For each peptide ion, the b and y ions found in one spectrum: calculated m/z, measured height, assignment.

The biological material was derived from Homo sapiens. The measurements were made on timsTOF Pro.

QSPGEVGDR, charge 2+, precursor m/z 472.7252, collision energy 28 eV
```text
mz 313.151 | I 84 | label b3
mz 446.236 | I 45 | label y4
mz 575.278 | I 58 | label y5
mz 632.300 | I 100 | label y6
mz 729.353 | I 8 | label y7
mz 816.385 | I 32 | label y8
```

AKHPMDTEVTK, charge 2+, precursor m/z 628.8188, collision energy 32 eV
```text
mz 337.198 | I 82 | label b3
mz 692.346 | I 100 | label y6
mz 823.387 | I 57 | label y7
mz 910.409 | I 70 | label b8
mz 920.439 | I 97 | label y8
mz 1009.477 | I 83 | label b9
mz 1057.498 | I 55 | label y9
```

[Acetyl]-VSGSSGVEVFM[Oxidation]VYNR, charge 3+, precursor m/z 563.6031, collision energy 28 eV
```text
mz 289.162 | I 40 | label y2
mz 537.258 | I 42 | label y8^2
mz 616.294 | I 100 | label b7
mz 774.362 | I 31 | label y14^2
mz 844.405 | I 49 | label b9
mz 1073.508 | I 26 | label y8
```